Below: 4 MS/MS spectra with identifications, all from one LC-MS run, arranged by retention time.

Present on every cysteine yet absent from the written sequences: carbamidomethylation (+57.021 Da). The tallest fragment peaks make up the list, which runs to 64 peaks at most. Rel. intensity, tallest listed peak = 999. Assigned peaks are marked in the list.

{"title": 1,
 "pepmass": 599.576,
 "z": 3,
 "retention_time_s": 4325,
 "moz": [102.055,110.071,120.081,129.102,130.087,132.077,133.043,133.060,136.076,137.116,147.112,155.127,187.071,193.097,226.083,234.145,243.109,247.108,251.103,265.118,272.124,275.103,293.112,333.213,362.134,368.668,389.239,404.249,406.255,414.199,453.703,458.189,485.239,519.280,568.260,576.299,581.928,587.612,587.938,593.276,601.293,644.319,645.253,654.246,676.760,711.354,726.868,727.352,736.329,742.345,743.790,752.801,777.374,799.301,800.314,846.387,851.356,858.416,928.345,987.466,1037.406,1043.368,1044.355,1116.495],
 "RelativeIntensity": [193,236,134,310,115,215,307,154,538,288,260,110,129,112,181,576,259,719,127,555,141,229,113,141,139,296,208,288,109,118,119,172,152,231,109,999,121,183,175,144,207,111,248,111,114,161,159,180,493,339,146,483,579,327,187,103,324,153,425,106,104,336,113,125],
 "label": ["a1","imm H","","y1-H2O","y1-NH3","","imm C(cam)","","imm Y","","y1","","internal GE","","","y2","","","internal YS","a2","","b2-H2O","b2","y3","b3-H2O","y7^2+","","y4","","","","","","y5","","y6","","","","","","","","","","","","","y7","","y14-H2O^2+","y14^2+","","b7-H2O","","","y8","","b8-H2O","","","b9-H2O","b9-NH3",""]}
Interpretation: EYSQHN[+0.9840]GEDCGDAVSK
Chance of being right: 0.90
Other contenders: EYSQ[+0.9840]HNGEDCGDAVSK (0.05)
Positional isomers that this scan does not fully resolve.
Theoretical neutral mass: 1795.6955 Da | Protein's organism: Homo sapiens | Residues whose order the peaks leave open: E1-Y2, S3-E8

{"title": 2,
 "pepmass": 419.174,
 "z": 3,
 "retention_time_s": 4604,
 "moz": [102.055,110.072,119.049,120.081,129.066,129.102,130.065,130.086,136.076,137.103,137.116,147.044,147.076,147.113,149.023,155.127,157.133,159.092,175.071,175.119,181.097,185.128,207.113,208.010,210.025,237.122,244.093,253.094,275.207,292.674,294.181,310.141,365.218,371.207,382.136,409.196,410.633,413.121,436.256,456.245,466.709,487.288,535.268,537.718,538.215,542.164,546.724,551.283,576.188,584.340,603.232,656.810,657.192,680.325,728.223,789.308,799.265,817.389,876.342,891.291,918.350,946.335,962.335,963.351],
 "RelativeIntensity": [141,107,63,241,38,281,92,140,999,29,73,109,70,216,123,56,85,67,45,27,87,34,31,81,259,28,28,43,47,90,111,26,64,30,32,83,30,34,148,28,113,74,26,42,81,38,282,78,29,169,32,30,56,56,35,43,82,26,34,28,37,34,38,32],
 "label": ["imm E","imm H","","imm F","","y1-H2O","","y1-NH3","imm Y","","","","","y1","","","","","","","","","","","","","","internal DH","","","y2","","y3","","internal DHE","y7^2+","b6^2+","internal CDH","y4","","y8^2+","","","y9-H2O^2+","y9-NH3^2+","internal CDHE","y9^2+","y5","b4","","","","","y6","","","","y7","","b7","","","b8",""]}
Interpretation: YCDHEN[+0.9840]AAFK
Chance of being right: 0.99
Other contenders: none in contention
Theoretical neutral mass: 1254.4975 Da | Residues whose order the peaks leave open: none

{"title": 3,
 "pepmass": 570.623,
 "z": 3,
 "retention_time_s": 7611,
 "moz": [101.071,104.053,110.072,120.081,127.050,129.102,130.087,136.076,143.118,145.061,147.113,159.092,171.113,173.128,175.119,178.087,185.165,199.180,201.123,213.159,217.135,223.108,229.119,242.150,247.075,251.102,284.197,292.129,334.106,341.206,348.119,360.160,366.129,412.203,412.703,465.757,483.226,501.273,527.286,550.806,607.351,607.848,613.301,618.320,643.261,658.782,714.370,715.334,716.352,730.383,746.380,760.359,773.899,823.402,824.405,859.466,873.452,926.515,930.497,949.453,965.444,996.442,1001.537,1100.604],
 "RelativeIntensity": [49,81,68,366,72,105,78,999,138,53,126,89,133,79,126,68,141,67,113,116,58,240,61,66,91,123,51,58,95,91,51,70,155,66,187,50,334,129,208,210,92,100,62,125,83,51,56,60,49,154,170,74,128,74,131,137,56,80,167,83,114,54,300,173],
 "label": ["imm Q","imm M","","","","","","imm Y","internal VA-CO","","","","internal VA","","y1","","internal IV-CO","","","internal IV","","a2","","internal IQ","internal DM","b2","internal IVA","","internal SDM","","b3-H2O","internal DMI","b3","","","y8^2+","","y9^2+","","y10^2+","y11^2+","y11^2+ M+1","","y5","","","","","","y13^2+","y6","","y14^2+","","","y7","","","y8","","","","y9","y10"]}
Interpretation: YSDMIVAAIQAEKN[+0.9840]R
Chance of being right: 0.98
Other contenders: none in contention
Theoretical neutral mass: 1708.8454 Da | Protein's organism: Homo sapiens | Residues whose order the peaks leave open: A11-N14

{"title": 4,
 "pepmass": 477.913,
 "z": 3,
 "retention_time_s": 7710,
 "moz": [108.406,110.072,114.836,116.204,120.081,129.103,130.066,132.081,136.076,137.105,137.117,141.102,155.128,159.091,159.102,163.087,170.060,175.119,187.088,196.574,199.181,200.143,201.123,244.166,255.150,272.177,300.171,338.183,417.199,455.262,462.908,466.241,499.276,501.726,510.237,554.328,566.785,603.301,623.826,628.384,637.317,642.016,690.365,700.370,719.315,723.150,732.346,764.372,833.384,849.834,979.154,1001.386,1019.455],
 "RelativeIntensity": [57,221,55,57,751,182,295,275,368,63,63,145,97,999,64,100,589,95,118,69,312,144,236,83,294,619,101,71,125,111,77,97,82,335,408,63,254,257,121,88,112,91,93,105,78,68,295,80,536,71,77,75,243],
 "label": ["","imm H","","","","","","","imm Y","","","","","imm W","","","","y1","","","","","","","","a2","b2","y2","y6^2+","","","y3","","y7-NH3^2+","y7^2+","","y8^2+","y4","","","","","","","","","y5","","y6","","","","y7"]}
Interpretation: WLLWTEHQYR
Chance of being right: 0.99
Other contenders: none in contention
Theoretical neutral mass: 1430.7095 Da | Protein's organism: Homo sapiens | Residues whose order the peaks leave open: W1-L2

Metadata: The sample material stems from Homo sapiens. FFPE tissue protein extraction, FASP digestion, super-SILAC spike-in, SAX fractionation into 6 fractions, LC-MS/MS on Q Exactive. Recorded for this sample: material: FFPE prostate tissue; extract: whole cell protein extract; method: super-SILAC spike-in, SAX fractionation, Q Exactive. Protease for the digest: trypsin. Fragmented by HCD.